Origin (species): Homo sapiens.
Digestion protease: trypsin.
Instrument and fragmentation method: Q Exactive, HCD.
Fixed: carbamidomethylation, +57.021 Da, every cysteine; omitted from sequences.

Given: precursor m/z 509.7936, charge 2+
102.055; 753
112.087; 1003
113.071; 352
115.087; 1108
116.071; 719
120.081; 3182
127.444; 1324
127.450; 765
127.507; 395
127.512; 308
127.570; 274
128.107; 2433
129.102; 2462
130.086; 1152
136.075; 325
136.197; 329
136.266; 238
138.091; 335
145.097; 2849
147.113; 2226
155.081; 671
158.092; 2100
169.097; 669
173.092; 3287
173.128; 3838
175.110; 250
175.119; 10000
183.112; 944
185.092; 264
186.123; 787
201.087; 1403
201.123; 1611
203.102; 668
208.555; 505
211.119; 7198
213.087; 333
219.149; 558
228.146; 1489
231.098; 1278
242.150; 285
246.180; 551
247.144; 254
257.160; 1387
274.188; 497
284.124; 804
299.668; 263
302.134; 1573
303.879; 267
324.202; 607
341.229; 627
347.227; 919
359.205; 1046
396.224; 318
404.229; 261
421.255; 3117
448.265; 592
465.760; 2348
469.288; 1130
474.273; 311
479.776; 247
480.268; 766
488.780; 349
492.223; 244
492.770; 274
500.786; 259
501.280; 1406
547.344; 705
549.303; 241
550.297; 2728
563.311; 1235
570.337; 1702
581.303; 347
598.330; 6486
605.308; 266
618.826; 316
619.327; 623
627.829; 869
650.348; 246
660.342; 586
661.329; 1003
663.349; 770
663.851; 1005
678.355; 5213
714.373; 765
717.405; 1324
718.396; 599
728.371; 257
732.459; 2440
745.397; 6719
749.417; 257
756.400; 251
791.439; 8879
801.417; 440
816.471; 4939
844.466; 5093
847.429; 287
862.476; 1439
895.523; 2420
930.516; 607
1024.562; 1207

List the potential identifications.
ARIQEFVR (confidence 99%)

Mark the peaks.
* 175.119 = y1
* 274.188 = y2
* 421.255 = y3
* 550.297 = y4
* 678.355 = y5
* 791.439 = y6
* 396.224 = y6++
* 474.273 = y7++
* 228.146 = b2
* 341.229 = b3
* 469.288 = b4
* 598.330 = b5
* 299.668 = b5++
* 745.397 = b6
* 844.466 = b7
* 158.092 = y1-NH3
* 257.160 = y2-NH3
* 404.229 = y3-NH3
* 660.342 = y5-H2O
* 661.329 = y5-NH3
* 930.516 = y7-NH3
* 465.760 = y7-NH3++
* 211.119 = b2-NH3
* 324.202 = b3-NH3
* 581.303 = b5-NH3
* 728.371 = b6-NH3
* 570.337 = a5
* 717.405 = a6
* 816.471 = a7
* 500.786 = prec-H2O++
* 501.280 = prec-NH3++
* 219.149 = internal FV-CO
* 242.150 = internal IQ
* 247.144 = internal FV
* 102.055 = imm(E)
* 112.087 = imm(R-NH3)
* 120.081 = imm(F)

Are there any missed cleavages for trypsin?
missed=1; after R2.

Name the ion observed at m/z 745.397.
m/z: 745.397 | Ion: b6 | Description: the first 6 residues (ARIQEF), charge 1+

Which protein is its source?
Glycogen [starch] synthase, muscle (GYS1, P13807), residues 302 to 309.